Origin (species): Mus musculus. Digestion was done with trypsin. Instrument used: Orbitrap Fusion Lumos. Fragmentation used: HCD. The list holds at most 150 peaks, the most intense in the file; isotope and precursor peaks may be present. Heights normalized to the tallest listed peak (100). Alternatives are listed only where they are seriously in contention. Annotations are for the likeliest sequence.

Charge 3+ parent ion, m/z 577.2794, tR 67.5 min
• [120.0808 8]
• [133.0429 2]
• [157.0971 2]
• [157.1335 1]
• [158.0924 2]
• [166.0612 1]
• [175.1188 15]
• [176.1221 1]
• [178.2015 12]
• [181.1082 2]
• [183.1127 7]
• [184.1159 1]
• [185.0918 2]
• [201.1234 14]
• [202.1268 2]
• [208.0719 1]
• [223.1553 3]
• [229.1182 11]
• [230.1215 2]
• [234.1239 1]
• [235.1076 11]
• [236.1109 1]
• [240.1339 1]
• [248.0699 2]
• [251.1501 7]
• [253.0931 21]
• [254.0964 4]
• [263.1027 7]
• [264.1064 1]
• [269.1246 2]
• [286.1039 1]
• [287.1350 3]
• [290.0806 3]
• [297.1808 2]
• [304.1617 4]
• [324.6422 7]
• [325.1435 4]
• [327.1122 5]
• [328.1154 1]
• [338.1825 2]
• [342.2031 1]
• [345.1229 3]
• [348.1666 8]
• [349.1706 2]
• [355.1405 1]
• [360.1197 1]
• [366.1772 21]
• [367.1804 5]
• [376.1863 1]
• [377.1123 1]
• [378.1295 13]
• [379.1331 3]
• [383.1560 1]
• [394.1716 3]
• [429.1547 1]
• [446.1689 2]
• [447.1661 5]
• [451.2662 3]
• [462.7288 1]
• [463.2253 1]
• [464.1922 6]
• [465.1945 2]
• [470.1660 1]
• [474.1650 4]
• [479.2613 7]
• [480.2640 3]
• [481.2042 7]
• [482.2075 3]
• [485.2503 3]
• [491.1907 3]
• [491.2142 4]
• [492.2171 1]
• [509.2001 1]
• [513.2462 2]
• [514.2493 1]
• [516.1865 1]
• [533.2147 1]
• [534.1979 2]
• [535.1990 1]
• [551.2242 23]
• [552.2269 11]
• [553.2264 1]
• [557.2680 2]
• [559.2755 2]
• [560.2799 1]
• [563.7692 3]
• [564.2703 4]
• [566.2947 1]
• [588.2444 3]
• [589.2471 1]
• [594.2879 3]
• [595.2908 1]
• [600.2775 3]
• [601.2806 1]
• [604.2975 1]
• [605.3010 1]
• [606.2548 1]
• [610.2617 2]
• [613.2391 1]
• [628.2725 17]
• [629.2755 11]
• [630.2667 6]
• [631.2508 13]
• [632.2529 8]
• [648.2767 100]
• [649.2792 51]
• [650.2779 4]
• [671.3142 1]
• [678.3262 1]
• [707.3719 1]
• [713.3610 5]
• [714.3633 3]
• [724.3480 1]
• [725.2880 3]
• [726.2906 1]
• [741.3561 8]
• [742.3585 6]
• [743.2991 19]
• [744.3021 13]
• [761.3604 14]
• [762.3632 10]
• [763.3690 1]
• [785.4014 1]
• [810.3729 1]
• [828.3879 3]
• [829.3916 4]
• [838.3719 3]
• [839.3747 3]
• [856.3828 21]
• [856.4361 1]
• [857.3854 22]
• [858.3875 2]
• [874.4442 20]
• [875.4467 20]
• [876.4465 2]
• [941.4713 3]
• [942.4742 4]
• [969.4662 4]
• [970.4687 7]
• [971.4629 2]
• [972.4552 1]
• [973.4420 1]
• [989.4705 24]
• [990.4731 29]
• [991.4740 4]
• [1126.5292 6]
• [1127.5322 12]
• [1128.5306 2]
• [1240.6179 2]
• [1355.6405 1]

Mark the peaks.
175.12 = y(1), 304.16 = y(2), 464.19 = y(3), 551.22 = y(4), 648.28 = y(5), 324.64 = y(5)(2+), 761.36 = y(6), 874.44 = y(7), 989.47 = y(8), 1126.53 = y(9), 563.77 = y(9)(2+), 229.12 = b(2), 376.19 = b(3), 491.21 = b(4), 604.30 = b(5), 741.36 = b(6), 856.38 = b(7), 969.47 = b(8), 158.09 = y(1)-17, 287.14 = y(2)-17, 447.17 = y(3)-17, 533.21 = y(4)-18, 534.20 = y(4)-17, 630.27 = y(5)-18, 631.25 = y(5)-17, 856.44 = y(7)-18, 838.37 = b(7)-18, 201.12 = a(2), 713.36 = a(6), 828.39 = a(7), 941.47 = a(8), 157.10 = int(PS-28), 185.09 = int(PS), 223.16 = int(LH-28), 235.11 = int(DF-28), 248.07 = int(SC(+57.02)), 251.15 = int(LH), 253.09 = int(HD), 263.10 = int(DF), 290.08 = int(C(+57.02)E), 327.11 = int(PSC(+57.02)-18), 342.20 = int(DLI), 345.12 = int(PSC(+57.02)), 366.18 = int(DLH), 377.11 = int(SC(+57.02)E), 378.13 = int(DFD), 474.17 = int(PSC(+57.02)E), 479.26 = int(LHDL), 481.20 = int(DLHD), 513.25 = int(FDLH), 120.08 = F immonium, 133.04 = C(cam) immonium, 176.12 = y(1) 13C, 202.13 = a(2) 13C, 230.12 = b(2) 13C, 236.11 = int(DF-28) 13C, 254.10 = int(HD) 13C, 264.11 = int(DF) 13C, 325.14 = y(5)(2+) 13C, 328.12 = int(PSC(+57.02)-18) 13C, 367.18 = int(DLH) 13C, 379.13 = int(DFD) 13C, 465.19 = y(3) 13C, 480.26 = int(LHDL) 13C, 482.21 = int(DLHD) 13C, 492.22 = b(4) 13C, 514.25 = int(FDLH) 13C, 535.20 = y(4)-17 13C, 552.23 = y(4) 13C, 553.23 = y(4) 13C2, 605.30 = b(5) 13C, 632.25 = y(5)-17 13C, 649.28 = y(5) 13C, 650.28 = y(5) 13C2, 714.36 = a(6) 13C, 742.36 = b(6) 13C, 762.36 = y(6) 13C, 763.37 = y(6) 13C2, 839.37 = b(7)-18 13C, 857.39 = b(7) 13C, 858.39 = b(7) 13C2, 875.45 = y(7) 13C, 876.45 = y(7) 13C2, 990.47 = y(8) 13C, 991.47 = y(8) 13C2

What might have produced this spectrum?
IDFDLHDLIPSC(+57.02)ER - 0.99

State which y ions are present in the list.
y1, y2, y3, y4, y5, y6, y7, y8 and y9.